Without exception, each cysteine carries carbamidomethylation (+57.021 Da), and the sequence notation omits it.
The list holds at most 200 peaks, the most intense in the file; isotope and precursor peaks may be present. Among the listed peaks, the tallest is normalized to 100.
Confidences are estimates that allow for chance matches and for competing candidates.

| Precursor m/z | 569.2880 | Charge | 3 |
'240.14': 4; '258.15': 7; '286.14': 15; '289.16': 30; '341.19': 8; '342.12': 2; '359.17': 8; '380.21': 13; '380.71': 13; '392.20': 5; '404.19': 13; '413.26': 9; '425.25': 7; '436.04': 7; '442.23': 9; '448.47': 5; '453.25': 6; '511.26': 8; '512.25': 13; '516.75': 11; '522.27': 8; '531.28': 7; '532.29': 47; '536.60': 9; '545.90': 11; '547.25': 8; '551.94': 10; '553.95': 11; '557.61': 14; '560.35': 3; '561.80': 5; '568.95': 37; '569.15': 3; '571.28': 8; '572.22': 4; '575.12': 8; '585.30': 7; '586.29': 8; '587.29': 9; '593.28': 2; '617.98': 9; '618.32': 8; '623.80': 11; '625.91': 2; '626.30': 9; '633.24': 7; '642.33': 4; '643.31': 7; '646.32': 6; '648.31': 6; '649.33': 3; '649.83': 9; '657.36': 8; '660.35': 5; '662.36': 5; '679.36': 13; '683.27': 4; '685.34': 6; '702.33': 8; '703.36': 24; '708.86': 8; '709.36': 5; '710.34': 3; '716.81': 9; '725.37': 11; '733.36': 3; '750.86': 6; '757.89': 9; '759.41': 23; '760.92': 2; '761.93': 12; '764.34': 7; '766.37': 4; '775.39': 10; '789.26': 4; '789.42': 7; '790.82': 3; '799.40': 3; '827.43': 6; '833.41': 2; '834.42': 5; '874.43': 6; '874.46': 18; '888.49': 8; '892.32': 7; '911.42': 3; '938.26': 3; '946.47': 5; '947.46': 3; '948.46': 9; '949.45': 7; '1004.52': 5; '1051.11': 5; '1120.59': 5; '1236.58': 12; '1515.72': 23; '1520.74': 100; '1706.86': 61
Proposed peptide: GKDGIN[Deamidated]VFDVQKDNR
Chance of being right: 0.98
Close rivals: n/a
PTMs: deamidation on N6 | Chemical formula: C72H116N22O26 | Monoisotopic mass: 1704.8431 Da | Protein's organism: Flavobacterium johnsoniae | Precursor neutral mass: 1704.842 Da | Order not shown by the fragments: G1-K2, G4-N6
Labelled peaks:
y2 +NR: 289.16
y3 +D: 404.19
y4 +K: 532.29
y5 +Q: 660.35
y6 +V: 759.41
y6^2: 380.21
y7 +D: 874.43
y8^2 +F: 511.26
y9 +V: 1120.59
y12^2 +GIN[Deamidated]: 703.36
y13 +D: 1520.74
b6: 586.29
b7 +V: 685.34
b14^2: 766.37
y5-18: 642.33
y5-17: 643.31
b5-18: 453.25
a7: 657.36
DGI internal: 286.14

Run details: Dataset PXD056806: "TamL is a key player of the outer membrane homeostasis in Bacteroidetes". Organism(s): Flavobacterium johnsoniae. Conditions of this sample: medium: CYE medium. Protease for the digest: trypsin. The data come from timsTOF Pro.